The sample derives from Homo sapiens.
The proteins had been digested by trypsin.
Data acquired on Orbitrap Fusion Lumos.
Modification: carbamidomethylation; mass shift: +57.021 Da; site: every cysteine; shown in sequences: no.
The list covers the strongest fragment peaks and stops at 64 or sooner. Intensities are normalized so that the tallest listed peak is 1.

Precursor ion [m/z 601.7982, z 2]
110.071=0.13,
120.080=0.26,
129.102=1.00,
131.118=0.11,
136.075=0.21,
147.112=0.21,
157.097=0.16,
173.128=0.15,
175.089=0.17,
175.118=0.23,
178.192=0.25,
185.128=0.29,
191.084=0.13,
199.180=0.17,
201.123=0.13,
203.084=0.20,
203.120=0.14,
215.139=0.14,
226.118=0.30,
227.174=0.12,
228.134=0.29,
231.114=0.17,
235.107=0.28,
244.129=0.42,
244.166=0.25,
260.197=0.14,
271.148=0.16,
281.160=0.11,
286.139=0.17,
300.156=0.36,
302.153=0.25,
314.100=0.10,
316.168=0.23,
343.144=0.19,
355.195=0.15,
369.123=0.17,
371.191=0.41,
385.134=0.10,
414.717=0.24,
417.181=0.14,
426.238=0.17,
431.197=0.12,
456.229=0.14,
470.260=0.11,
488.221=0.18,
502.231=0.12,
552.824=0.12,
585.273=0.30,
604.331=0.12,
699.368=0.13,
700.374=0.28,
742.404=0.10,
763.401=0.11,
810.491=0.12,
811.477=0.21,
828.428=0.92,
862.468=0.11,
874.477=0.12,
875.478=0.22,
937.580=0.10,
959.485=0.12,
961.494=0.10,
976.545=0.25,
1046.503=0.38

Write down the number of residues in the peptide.
Peptide length = 11 residues.

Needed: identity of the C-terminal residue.
Lysine, written K.

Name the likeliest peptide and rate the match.
GVSMPNMLEPK 99%

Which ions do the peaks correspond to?
147.11 [y1], 244.17 [y2], 828.43 [y7], 414.72 [y7++], 1046.50 [y9], 157.10 [b2], 244.13 [b3], 355.20 [y3-H2O], 226.12 [b3-H2O], 129.10 [a2], 343.14 [internal-MPN], 456.23 [internal-PNML], 488.22 [internal-NMLE], 585.27 [internal-PNMLE]

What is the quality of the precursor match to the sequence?
The expected m/z is 601.7990, making the error -1.4 ppm.

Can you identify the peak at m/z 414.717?
What appears at m/z 414.717 is y7++, namely the last 7 residues (PNMLEPK), charge 2+.

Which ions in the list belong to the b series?
b2 and b3.